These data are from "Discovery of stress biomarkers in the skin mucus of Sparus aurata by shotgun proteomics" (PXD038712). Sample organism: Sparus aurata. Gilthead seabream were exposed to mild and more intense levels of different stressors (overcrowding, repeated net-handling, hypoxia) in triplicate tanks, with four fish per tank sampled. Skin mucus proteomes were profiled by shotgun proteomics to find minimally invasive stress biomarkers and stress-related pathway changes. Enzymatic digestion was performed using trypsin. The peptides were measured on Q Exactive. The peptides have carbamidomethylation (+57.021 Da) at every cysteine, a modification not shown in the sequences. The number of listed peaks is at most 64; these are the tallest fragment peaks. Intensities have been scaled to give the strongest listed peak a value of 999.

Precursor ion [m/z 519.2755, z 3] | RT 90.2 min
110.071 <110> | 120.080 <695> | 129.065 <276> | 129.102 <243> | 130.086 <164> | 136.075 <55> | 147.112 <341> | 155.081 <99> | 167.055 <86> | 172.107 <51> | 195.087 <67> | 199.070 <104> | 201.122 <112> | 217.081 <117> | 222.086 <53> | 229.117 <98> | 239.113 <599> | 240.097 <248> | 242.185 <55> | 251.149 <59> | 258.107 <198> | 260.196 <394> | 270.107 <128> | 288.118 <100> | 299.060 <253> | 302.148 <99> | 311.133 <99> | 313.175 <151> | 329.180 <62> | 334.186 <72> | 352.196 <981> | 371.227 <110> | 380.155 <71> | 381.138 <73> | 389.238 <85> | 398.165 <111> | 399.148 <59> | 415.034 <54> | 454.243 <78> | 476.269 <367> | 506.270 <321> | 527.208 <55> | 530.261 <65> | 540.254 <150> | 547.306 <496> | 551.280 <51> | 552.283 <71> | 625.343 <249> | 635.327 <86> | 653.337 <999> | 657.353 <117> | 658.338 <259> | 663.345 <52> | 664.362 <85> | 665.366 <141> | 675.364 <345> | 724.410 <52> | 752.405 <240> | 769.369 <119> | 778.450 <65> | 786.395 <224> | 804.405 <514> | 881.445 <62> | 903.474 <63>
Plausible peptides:
  THLPGFVEQASELK 99%
Mods: none
Elemental formula: C70H110N18O22
Calculated monoisotopic mass: 1554.8042 Da
Error: +0.3 ppm
Share of listed intensity explained: 81%
Bonds covered: 11 of 13
Protein: Peroxiredoxin-5 (PRDX5, G0T336)
Position in protein: 78-91
Fragment assignments: 147.112 y1; 260.196 y2; 389.238 y3; 476.269 y4; 547.306 y5; 675.364 y6; 804.405 y7; 903.474 y8; 239.113 b2; 352.196 b3; 506.270 b5; 653.337 b6; 752.405 b7; 881.445 b8; 129.102 y1-H2O; 130.086 y1-NH3; 242.185 y2-H2O; 371.227 y3-H2O; 657.353 y6-H2O; 658.338 y6-NH3; 329.180 y6-H2O^2; 786.395 y7-H2O; 334.186 b3-H2O; 635.327 b6-H2O; 625.343 a6; 724.410 a7; 155.081 int. PG; 199.070 int. SE-H2O; 201.122 int. VE-CO; 217.081 int. SE; 229.117 int. VE; 240.097 int. EQ-H2O; 251.149 int. HL; 258.107 int. EQ; 270.107 int. ASE-H2O; 288.118 int. ASE; 302.148 int. PGF; 530.261 int. PGFVE; 110.071 immonium H; 120.080 immonium F